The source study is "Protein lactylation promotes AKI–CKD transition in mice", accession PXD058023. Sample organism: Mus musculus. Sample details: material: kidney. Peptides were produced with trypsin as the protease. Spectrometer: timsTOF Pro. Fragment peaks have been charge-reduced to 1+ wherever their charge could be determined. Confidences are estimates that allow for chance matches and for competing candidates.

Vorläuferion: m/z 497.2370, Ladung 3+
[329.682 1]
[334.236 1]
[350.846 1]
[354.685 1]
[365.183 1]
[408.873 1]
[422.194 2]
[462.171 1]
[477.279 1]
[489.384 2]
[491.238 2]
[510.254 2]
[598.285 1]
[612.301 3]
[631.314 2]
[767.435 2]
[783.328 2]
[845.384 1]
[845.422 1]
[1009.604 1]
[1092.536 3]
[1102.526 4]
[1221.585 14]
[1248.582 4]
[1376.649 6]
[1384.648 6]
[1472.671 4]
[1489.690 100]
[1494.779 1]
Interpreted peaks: 783.328 -> y6 | 422.194 -> b3 +HFH | 1092.536 -> b8 | 1221.585 -> b9 +E | 1384.648 -> b10 +Y | 491.238 -> precursor-H2O+++ | 1489.690 -> precursor
Putative peptide: HFHAK[+86.0368]FTHEYS (confidence 90%)
Modifications: hydroxyisobutyrylation on K5 | Chemical formula: C70H92N18O19 | Share of listed intensity explained: 75% | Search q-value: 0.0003 | Measured neutral mass: 1488.689 Da | Stretches of unproven order: H1-H3, A4-K5, F6-H8